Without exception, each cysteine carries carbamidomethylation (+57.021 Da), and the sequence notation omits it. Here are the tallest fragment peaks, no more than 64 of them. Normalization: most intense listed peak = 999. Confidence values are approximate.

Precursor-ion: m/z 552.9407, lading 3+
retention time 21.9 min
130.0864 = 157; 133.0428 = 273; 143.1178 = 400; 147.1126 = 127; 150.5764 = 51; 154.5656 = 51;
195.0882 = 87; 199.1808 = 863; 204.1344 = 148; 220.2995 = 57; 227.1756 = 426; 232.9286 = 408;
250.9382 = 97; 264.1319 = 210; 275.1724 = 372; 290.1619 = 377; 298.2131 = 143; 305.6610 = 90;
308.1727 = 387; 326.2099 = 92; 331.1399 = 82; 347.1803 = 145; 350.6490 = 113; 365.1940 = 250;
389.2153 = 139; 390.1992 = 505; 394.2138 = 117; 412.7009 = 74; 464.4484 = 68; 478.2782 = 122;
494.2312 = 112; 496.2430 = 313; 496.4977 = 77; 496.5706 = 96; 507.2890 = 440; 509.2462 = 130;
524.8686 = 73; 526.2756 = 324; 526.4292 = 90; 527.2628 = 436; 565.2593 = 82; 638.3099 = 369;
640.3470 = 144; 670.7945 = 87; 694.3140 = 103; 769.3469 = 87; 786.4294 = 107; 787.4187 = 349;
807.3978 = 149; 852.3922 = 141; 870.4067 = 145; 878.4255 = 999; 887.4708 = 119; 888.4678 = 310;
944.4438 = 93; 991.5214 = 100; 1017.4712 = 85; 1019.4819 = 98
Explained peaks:
390.20: y(4)+
527.26: y(5)+
143.12: a(2)+
308.17: b(3)+
290.16: b(3)-H2O+
275.17: y(3)+
638.31: b(6)+
787.42: y(7)+
888.47: y(8)+
133.04: imm(C(cam))
365.19: b(4)+
264.13: y(5)++
130.09: y(1)-NH3+
204.13: y(2)+
347.18: b(4)-H2O+
870.41: b(8)+
640.35: y(6)+
852.39: b(8)-H2O+
147.11: y(1)+
478.28: b(5)+
394.21: y(7)++
1019.48: y(9)+
769.35: b(7)+
195.09: internal HG
1017.47: b(9)+
Peptide call: GLHGICMTFLHN[Deamidated]AGK
Est. probability: 98%
Mods: deamidation on N12
Calculated mass: 1655.7912 Da
Bond coverage: 12 of 14
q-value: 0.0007
From protein: Stanniocalcin-2 (STC2, O76061)
Location: 80-94
Stretches of unproven order: G1-H3

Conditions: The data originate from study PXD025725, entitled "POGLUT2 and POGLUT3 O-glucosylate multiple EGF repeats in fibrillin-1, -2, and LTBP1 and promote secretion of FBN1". Material from Homo sapiens was analysed. Sample details: strain: HEK293T; material: recombinant protein purified from conditioned medium; genotype: POGLUT2 and POGLUT3 double knockout; protein: FBN1 N-terminal fragment. enzyme=trypsin. The instrument in this experiment was Q Exactive; ions were fragmented by HCD.